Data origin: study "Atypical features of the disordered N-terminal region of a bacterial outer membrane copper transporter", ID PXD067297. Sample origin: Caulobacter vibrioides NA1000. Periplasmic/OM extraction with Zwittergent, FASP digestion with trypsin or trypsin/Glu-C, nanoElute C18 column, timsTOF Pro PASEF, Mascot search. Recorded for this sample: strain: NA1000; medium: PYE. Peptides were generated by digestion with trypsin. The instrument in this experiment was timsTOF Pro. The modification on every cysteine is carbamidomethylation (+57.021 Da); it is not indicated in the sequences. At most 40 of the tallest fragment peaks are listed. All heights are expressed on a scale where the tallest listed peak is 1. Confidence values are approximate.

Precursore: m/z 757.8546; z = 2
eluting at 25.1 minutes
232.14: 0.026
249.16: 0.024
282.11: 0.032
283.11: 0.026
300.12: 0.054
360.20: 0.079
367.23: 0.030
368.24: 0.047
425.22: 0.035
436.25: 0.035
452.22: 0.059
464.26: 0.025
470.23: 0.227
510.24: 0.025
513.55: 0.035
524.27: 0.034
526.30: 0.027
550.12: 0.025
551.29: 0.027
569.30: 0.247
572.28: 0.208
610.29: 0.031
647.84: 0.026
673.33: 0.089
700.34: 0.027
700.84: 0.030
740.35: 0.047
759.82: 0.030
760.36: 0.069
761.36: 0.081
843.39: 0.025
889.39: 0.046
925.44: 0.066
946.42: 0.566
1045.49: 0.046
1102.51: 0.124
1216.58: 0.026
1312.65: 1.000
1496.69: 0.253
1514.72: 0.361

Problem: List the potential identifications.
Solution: DSPLGVGESTPDGAGR
Estimated confidence: almost certain, 99%
Other contenders: none

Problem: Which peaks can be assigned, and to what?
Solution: 232.14 (y2), 282.11 (b3-H2O), 300.12 (b3), 360.20 (y4), 452.22 (b5-H2O), 470.23 (b5), 551.29 (b6-H2O), 569.30 (b6), 572.28 (y6), 673.33 (y7), 700.34 (y15++), 700.84 (y15++ isotope), 760.36 (y8), 889.39 (y9), 925.44 (b10-H2O), 946.42 (y10), 1045.49 (y11), 1102.51 (y12), 1312.65 (y14)

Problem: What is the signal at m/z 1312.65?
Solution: The annotation at m/z 1312.65 is y14, which stands for the last 14 residues (PLGVGESTPDGAGR), charge 1+.